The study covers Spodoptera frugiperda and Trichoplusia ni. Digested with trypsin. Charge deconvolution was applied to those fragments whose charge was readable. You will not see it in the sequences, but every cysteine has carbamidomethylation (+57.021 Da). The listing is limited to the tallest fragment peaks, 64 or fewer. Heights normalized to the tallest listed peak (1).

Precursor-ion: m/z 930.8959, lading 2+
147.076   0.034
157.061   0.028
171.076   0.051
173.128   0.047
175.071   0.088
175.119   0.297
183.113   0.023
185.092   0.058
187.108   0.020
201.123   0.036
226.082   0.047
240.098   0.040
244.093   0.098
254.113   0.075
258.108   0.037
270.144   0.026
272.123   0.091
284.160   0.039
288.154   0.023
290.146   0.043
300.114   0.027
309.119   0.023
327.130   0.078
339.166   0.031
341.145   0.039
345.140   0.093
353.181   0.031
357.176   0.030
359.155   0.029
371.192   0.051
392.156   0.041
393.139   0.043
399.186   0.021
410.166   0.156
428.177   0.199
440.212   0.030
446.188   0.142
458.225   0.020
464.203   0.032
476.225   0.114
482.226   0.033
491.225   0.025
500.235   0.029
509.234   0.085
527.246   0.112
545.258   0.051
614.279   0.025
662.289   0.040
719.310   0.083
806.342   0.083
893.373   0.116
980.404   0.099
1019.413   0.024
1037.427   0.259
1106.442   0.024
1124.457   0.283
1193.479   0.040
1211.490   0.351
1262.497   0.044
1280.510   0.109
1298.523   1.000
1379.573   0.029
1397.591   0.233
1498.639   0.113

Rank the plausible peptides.
SSSTTVSSSGSSSGGEWDR, high, 99%

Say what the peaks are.
y13 = 1298.523; y12 = 1211.490; y1 = 175.119; y11 = 1124.457; y10 = 1037.427; y14 = 1397.591; b5-H2O = 446.188; y8 = 893.373; y3 = 476.225; y15 = 1498.639; y13-H2O = 1280.510; y9 = 980.404; b3-H2O = 244.093; b4-H2O = 345.140; b2 = 175.071; y6 = 719.310; y7 = 806.342; b6-H2O = 545.258; int. TV-CO = 173.128; y2 = 290.146; y12-H2O = 1193.479; y5 = 662.289; int. TV = 201.123; a2 = 147.076; b5 = 464.203; y14-H2O = 1379.573; b2-H2O = 157.061; int. TVS-H2O = 270.144; y10-H2O = 1019.413; y11-H2O = 1106.442; int. TV-H2O = 183.113; int. TVS = 288.154; int. VS = 187.108